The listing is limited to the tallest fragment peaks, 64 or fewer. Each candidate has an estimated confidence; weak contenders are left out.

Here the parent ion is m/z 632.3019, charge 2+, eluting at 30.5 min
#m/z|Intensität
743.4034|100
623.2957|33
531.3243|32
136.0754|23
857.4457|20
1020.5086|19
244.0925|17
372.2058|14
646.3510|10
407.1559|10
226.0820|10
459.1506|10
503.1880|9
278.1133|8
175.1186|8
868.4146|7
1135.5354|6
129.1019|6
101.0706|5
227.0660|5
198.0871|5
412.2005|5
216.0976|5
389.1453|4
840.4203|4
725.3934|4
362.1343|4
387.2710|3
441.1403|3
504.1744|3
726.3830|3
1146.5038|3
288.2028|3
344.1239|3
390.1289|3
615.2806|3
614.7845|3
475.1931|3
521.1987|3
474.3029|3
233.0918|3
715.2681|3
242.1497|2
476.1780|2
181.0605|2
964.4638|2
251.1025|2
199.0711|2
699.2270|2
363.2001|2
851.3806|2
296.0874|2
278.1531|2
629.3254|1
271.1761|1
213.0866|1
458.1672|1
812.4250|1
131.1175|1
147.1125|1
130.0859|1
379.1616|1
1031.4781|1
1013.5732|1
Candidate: QDYNPDGSVLR (99%)
Cleavages seen: 10 of 10; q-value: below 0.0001; Order taken from the database: none
Labelled peaks: a_1 (101.0706) | Imm-Y (136.0754) | y_1 (175.1186) | int. PD (213.0866) | a_2 (216.0976) | b_2-H2O (226.0820) | b_2-NH3 (227.0660) | b_2 (244.0925) | y_2-NH3 (271.1761) | int. YN (278.1133) | y_2 (288.2028) | y_7-H2O(2+) (363.2001) | y_7(2+) (372.2058) | a_3 (379.1616) | y_3 (387.2710) | b_3-H2O (389.1453) | b_3-NH3 (390.1289) | b_3 (407.1559) | y_4 (474.3029) | b_4-H2O (503.1880) | b_4-NH3 (504.1744) | b_4 (521.1987) | y_5 (531.3243) | p-H2O(2+) (623.2957) | y_6-NH3 (629.3254) | y_6 (646.3510) | b_6-H2O (715.2681) | y_7-H2O (725.3934) | y_7-NH3 (726.3830) | y_7 (743.4034) | y_8-NH3 (840.4203) | y_8 (857.4457) | y_9 (1020.5086) | y_10 (1135.5354)

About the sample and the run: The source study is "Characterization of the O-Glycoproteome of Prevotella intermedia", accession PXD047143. This sample is of Prevotella intermedia ATCC 25611 = DSM 20706 origin. The sample: strain: ATCC 25611. The peptides result from digestion with trypsin. MS/MS acquired on Orbitrap Fusion Lumos.